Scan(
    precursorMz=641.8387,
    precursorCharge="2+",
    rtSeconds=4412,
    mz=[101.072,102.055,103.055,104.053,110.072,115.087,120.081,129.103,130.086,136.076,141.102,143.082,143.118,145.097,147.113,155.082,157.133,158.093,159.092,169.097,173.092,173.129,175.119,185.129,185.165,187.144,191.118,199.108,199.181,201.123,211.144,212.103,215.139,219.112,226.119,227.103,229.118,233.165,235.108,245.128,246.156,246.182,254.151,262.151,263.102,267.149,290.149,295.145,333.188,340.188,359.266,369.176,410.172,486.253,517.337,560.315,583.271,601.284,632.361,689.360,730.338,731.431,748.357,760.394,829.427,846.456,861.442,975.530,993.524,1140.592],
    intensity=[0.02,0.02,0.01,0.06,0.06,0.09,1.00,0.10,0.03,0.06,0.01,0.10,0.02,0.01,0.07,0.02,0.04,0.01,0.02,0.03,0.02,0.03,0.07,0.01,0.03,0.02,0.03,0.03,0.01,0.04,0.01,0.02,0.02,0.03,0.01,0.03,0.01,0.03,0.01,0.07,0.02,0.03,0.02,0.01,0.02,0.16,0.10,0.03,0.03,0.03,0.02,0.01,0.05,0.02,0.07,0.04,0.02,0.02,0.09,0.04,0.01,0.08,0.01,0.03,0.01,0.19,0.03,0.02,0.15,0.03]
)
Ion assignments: 147.113 = y1, 246.182 = y2, 359.266 = y3, 517.337 = y5, 632.361 = y6, 731.431 = y7, 846.456 = y8, 993.524 = y9, 1140.592 = y10, 143.082 = b2, 290.149 = b3, 129.103 = y1-H2O, 130.086 = y1-NH3, 829.427 = y8-NH3, 115.087 = a2, 187.144 = internal TL-CO, 191.118 = internal AF-CO, 215.139 = internal TL, 219.112 = internal AF, 235.108 = internal FD-CO, 263.102 = internal FD, 267.149 = internal FF-CO, 295.145 = internal FF, 410.172 = internal FFD, 120.081 = imm(F)
What it could be: {"AAFFDVDGTLVK": 0.99}
Elemental formula: C60H91N13O18
Precursor mass error: +1.8 ppm
Intensity explained: 68%
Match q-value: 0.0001
Order taken from the database: G8-T9

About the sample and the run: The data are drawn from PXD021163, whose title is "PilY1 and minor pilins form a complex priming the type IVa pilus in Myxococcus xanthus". The material is from Myxococcus xanthus DK 1622. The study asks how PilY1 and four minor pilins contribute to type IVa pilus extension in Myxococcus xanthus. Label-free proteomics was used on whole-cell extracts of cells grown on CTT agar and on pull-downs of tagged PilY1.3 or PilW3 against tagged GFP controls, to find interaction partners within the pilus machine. Recorded for this sample: strain: DK1622 derivative. The digest was prepared with trypsin. The data come from Q Exactive.